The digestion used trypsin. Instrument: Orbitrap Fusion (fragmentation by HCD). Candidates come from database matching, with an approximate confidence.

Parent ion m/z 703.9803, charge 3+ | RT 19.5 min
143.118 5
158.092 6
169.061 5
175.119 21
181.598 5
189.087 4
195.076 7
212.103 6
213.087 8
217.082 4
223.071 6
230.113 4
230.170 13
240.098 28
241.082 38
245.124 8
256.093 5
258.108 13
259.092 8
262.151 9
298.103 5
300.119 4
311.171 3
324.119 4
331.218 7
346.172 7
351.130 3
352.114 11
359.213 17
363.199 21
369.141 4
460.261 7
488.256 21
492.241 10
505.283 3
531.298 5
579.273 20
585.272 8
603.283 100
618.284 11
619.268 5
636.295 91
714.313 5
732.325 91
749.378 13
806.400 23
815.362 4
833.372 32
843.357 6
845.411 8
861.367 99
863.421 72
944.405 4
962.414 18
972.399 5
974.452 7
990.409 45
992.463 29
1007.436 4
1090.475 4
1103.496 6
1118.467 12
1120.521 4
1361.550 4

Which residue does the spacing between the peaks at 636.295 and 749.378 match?
Between the peaks lies a gap of 113.083, matching leucine or isoleucine (L/I), for which the residue mass is 113.084.

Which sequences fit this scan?
1. [TMT6plex]-EEDEEEQEGGLGSETSR, probability 99%

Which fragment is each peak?
158.092 y1-NH3+
175.119 y1+
189.087 TS internal
217.082 SE internal
230.113 EQ-CO internal
230.170 cleaved tag
240.098 EQ-H2O internal
241.082 EE-H2O internal
245.124 y2-NH3+
258.108 EQ internal
259.092 EE internal
262.151 y2+
331.218 a1+
346.172 y3-NH3+
359.213 b1+
363.199 y3+
460.261 a2+
488.256 b2+
492.241 y4+
579.273 y5+
585.272 b3-H2O+
603.283 b3+
618.284 y6-H2O+
619.268 y6-NH3+
636.295 y6+
714.313 b4-H2O+
732.325 b4+
749.378 y7+
806.400 y8+
833.372 a5+
843.357 b5-H2O+
845.411 y9-H2O+
861.367 b5+
863.421 y9+
962.414 a6+
972.399 b6-H2O+
974.452 y10-H2O+
990.409 b6+
992.463 y10+
1090.475 a7+
1103.496 y11-NH3+
1118.467 b7+
1120.521 y11+
1361.550 b10+

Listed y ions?
y1, y2, y3, y4, y5, y6, y7, y8, y9, y10 and y11.

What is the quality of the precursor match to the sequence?
Error in ppm: +0.3 (calculated m/z 703.9801).

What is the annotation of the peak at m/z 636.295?
The identity of the m/z 636.295 peak is y6+: the last 6 residues (GSETSR), charge 1+.